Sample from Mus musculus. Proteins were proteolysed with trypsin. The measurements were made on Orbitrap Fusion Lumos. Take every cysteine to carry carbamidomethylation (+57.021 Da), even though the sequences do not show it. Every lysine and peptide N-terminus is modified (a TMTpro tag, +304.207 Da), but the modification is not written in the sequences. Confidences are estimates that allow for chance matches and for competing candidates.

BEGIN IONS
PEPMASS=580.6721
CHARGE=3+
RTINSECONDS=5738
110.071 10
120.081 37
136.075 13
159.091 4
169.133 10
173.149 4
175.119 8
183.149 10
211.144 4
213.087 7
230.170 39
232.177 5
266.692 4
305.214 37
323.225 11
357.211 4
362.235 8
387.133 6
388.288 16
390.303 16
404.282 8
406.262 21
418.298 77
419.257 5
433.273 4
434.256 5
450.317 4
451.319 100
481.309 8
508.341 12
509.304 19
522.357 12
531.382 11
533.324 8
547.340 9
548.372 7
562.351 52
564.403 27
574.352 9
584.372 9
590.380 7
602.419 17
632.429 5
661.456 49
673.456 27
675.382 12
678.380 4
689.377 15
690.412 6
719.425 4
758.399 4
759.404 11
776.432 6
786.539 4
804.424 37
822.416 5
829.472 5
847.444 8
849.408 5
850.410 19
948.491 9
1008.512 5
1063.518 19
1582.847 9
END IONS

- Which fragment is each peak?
  - Imm-F, 120.08
- cleaved tag, 305.21
- int PCE, 387.13
- a1, 390.30
- b1, 418.30
- y1, 451.32
- y2, 564.40
- y3, 661.46
- b3, 675.38
- a4, 776.43
- b4, 804.42
- b6, 1008.51

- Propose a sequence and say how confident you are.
  LPCEFGAPLK
Posterior probability: 99%

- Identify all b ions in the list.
  b1, b3, b4 and b6.